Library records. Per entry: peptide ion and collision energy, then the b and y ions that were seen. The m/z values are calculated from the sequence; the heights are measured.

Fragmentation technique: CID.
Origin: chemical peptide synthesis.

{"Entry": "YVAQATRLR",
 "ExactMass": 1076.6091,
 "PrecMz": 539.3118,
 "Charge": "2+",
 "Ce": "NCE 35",
 "peak_mz": [175.119, 263.139, 273.180, 288.203, 308.698, 334.176, 372.727, 395.714, 408.246, 444.304, 452.256, 457.780, 462.235, 533.272, 545.352, 616.389, 634.320, 744.448, 790.421, 815.485, 903.505, 914.553],
 "intensity": [42, 69, 1, 25, 5, 23, 13, 4, 100, 11, 5, 36, 8, 4, 8, 29, 2, 11, 48, 41, 65, 2],
 "assignment": ["y1", "b2", "y4++", "y2", "y5++", "b3", "y6++", "b7++", "y7++", "y3", "b8++", "y8++", "b4", "b5", "y4", "y5", "b6", "y6", "b7", "y7", "b8", "y8"]}

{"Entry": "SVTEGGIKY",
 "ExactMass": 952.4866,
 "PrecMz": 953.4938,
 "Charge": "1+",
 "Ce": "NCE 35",
 "peak_mz": [288.155, 310.176, 417.198, 423.260, 474.219, 480.282, 531.241, 537.303, 644.325, 666.346, 767.393, 772.420, 866.462],
 "intensity": [11, 33, 4, 15, 6, 22, 45, 100, 73, 39, 98, 28, 2],
 "assignment": ["b3", "y2", "b4", "y3", "b5", "y4", "b6", "y5", "b7", "y6", "y7", "b8", "y8"]}

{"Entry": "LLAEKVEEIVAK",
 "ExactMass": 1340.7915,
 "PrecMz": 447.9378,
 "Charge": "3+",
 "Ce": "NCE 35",
 "peak_mz": [147.113, 215.655, 218.150, 227.175, 278.179, 280.176, 298.213, 317.218, 327.713, 344.697, 392.234, 394.232, 427.255, 430.302, 456.755, 458.279, 513.297, 522.800, 555.350, 558.319, 562.832, 598.350, 614.861, 654.419, 688.388, 783.461, 787.456, 912.504, 915.551, 1025.588, 1044.594],
 "intensity": [1, 1, 1, 8, 1, 1, 1, 1, 1, 1, 1, 1, 1, 1, 1, 1, 1, 2, 1, 100, 1, 1, 7, 1, 1, 1, 1, 1, 1, 1, 1],
 "assignment": ["y1", "y4++", "y2", "b2", "b5++", "y5++", "b3", "y3", "b6++", "y6++", "b7++", "y7++", "b4", "y4", "b8++", "y8++", "b9++", "y9++", "b5", "y10++", "b10++", "b11++", "y11++", "b6", "y6", "b7", "y7", "b8", "y8", "b9", "y9"]}

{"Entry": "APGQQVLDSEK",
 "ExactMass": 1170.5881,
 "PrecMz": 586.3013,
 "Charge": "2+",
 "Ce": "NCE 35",
 "peak_mz": [169.097, 226.119, 276.155, 296.153, 354.177, 363.187, 409.716, 473.746, 478.214, 482.236, 502.256, 550.783, 581.304, 591.298, 690.367, 694.388, 809.415, 818.425, 896.447, 946.484, 1003.505, 1025.490, 1100.558],
 "intensity": [1, 1, 2, 1, 6, 23, 1, 1, 12, 4, 3, 100, 1, 9, 15, 5, 19, 16, 1, 3, 28, 4, 1],
 "assignment": ["b2", "b3", "y2", "y5++", "b4", "y3", "y7++", "y8++", "y4", "b5", "y9++", "y10++", "b6", "y5", "y6", "b7", "b8", "y7", "b9", "y8", "y9", "b10", "y10"]}

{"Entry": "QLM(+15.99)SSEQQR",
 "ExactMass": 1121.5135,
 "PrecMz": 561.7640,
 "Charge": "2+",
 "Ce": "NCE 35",
 "peak_mz": [175.119, 242.150, 303.178, 324.159, 367.675, 389.185, 431.236, 441.193, 476.217, 497.735, 647.311, 692.292, 734.343, 820.351, 881.378, 948.409, 994.462],
 "intensity": [24, 13, 34, 3, 3, 9, 67, 76, 13, 5, 52, 9, 100, 4, 41, 24, 7],
 "assignment": ["y1", "b2", "y2", "y5++", "y6++", "b3", "y3", "y7++", "b4", "y8++", "y5", "b6", "y6", "b7", "y7", "b8", "y8"]}